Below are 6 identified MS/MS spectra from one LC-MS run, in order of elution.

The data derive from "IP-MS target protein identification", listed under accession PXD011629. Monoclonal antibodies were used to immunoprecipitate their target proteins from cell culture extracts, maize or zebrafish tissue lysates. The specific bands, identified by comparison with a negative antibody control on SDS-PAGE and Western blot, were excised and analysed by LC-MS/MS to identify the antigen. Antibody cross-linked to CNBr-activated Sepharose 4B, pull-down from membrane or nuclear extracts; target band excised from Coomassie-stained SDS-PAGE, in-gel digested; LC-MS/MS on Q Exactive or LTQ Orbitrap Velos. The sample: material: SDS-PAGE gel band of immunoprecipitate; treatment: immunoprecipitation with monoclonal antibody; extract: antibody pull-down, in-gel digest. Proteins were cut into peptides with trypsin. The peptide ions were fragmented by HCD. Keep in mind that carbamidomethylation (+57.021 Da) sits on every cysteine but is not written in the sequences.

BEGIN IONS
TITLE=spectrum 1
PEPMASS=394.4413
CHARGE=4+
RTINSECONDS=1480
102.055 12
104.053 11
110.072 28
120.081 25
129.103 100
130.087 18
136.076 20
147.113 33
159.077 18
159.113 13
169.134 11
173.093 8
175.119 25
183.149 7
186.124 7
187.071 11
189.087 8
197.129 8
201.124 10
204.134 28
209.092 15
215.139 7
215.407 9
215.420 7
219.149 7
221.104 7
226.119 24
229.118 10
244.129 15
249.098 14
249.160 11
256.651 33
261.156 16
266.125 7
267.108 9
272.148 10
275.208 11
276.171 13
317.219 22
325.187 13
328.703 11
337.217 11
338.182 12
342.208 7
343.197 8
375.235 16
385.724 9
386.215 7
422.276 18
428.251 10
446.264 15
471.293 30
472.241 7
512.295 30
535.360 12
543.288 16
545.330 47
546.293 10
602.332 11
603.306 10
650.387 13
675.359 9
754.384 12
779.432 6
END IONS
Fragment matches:
Imm-E	102.055
Imm-H	110.072
Imm-F	120.081
y1-H2O	129.103
y1-NH3	130.087
y1	147.113
a2	173.093
y2	275.208
y3	422.276
y4	535.360
y5	650.387
y6	779.432
Likeliest peptide: AEHQQDSEDLFKK
Assignment confidence: very high, 99%
Modifications: none; Monoisotopic mass: 1573.7372 Da

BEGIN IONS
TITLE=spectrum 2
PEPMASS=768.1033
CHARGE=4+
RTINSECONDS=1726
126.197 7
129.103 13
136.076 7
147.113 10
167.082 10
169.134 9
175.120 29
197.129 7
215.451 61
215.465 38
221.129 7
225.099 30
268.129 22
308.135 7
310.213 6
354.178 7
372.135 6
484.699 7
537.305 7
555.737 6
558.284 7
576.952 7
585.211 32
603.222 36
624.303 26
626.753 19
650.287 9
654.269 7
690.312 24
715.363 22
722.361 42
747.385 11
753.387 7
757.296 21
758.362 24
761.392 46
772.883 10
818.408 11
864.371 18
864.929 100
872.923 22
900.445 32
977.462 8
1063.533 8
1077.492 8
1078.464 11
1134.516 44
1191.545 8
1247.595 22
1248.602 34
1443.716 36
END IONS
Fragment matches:
y1-H2O	129.103
y1	147.113
int PV-CO	169.134
int PV	197.129
b2	225.099
b3-CH4SO	308.135
int PVI	310.213
b3	372.135
b11++	484.699
y17+++	576.952
b6-H2O	585.211
b6	603.222
y12++	624.303
b14-H2O++	626.753
y6	690.312
y14++	722.361
b8	757.296
y15++	772.883
y7	818.408
y17++	864.929
y18++	900.445
y10	1077.492
y11	1134.516
y12	1247.595
y12 isotope	1248.602
y14	1443.716
Likeliest peptide: SHM(+15.99)SGSPGPGGSNTAPSTPVIGGSDKPGMEEK
Assignment confidence: high, 90%
Modifications: oxidation on M3; Monoisotopic mass: 3068.3815 Da

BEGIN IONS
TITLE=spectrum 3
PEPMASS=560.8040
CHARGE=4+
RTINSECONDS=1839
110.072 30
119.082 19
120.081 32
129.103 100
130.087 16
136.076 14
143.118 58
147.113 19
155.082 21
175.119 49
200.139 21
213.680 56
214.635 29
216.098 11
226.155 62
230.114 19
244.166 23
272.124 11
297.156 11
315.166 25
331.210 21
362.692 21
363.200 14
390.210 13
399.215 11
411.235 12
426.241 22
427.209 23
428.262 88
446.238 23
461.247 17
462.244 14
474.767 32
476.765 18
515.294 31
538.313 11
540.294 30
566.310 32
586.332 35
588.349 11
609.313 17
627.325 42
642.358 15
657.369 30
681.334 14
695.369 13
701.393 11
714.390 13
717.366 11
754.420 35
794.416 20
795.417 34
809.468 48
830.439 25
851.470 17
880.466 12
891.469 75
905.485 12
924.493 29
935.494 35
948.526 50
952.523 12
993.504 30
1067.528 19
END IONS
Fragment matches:
Imm-H	110.072
Imm-F	120.081
int PG	155.082
y1	175.119
y4++	214.635
int PK	226.155
int AAS	230.114
int PAQ	297.156
y3	331.210
b7++	362.692
a4	399.215
y4-NH3	411.235
y9++	426.241
b4	427.209
y4	428.262
b9++	462.244
y10++	474.767
y5	515.294
b5	540.294
y6	586.332
int PKPPPA	588.349
b6-H2O	609.313
b6	627.325
y7	657.369
b14++	695.369
y15-H2O++	714.390
y8	754.420
b8	795.417
y9	851.470
y10	948.526
b11	1067.528
Likeliest peptide: FAAHISPAQGSPKPPPAASPGVR
Assignment confidence: very high, 99%
Modifications: none; Monoisotopic mass: 2239.1862 Da

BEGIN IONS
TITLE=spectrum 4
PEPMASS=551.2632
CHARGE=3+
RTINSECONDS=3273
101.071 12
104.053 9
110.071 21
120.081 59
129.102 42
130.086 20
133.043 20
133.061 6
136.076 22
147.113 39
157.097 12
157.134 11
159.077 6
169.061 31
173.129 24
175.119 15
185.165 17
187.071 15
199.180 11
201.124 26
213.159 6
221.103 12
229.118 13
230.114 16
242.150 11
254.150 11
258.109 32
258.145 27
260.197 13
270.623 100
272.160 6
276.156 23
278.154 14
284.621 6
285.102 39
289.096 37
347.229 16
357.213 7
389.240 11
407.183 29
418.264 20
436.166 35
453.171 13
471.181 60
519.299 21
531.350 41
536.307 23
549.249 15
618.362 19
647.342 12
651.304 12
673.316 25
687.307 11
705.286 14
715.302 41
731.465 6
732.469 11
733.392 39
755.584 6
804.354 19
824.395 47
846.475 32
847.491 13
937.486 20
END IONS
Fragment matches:
Imm-Q	101.071
Imm-M	104.053
Imm-H	110.071
Imm-F	120.081
y1-H2O	129.102
y1-NH3	130.086
Imm-C(cam)	133.043
y1	147.113
b2-CH4SO	221.103
y2-H2O	258.145
y2	276.156
b4++	284.621
b2	285.102
y3	389.240
b3-CH4SO	407.183
int CQF	436.166
b3-H2O	453.171
b3	471.181
y4	536.307
int FICQ	549.249
y5-NH3	647.342
b5-CH4SO	651.304
a5	687.307
b5	715.302
y6	824.395
y7	937.486
Likeliest peptide: HM(+15.99)WPFICQFIEK
Assignment confidence: very high, 99%
Modifications: oxidation on M2; Monoisotopic mass: 1650.7687 Da

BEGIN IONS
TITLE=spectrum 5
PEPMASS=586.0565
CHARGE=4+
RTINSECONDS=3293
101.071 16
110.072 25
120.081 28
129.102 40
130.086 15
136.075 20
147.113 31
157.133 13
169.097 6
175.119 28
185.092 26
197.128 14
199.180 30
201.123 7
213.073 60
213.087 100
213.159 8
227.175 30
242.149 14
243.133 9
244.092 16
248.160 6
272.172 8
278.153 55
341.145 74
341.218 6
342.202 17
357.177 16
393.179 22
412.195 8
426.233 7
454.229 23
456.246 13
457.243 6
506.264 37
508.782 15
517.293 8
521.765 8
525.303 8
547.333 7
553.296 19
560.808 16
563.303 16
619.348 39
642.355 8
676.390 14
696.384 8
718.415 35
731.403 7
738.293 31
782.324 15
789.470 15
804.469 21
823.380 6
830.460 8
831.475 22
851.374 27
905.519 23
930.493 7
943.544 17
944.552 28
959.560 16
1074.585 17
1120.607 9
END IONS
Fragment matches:
Imm-Q	101.071
Imm-H	110.072
Imm-F	120.081
y1	175.119
y2	272.172
y9-NH3++	508.782
y9++	517.293
y4	547.333
y10++	560.808
y13++	696.384
b7	738.293
y7	804.469
a8	823.380
b8	851.374
y8	905.519
y10	1120.607
Likeliest peptide: NDWHGGAIVSALSQTGSLFKPR
Assignment confidence: high, 90%
Modifications: none; Monoisotopic mass: 2340.1975 Da

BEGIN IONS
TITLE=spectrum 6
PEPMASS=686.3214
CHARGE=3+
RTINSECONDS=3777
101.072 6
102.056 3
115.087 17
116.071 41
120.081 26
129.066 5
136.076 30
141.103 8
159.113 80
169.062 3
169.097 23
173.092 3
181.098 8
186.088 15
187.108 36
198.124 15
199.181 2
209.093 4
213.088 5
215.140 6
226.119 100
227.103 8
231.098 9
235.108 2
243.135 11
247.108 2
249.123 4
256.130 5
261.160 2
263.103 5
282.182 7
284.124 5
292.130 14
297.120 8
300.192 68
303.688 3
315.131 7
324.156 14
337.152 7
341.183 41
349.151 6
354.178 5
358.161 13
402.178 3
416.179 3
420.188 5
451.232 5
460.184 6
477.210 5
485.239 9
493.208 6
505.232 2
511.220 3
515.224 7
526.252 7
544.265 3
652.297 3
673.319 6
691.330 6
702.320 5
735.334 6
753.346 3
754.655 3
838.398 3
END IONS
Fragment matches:
Imm-Q	101.072
Imm-E	102.056
y1	116.071
Imm-F	120.081
Imm-Y	136.076
a2	159.113
b2-H2O	169.097
int TA	173.092
int GQ	186.088
b2	187.108
int TE-H2O	213.088
int LE-CO	215.140
y2-H2O	226.119
y2-NH3	227.103
int TE	231.098
int DF-CO	235.108
int LE	243.135
int FT	249.123
int DF	263.103
b3-H2O	282.182
int QY	292.130
int EGQ-H2O	297.120
b3	300.192
int EGQ	315.131
y3-NH3	324.156
y3	341.183
int GQY	349.151
int QPQ	354.178
int LED	358.161
int TEGQ	416.179
int QYQ	420.188
y4-H2O	451.232
int GQYQ	477.210
int LEDF	505.232
int DFFT	511.220
b5-H2O	526.252
b5	544.265
b6-H2O	673.319
b6	691.330
b7	838.398
Likeliest peptide: SVLEDFFTATEGQYQPQP
Assignment confidence: high, 90%
Modifications: none; Monoisotopic mass: 2055.9426 Da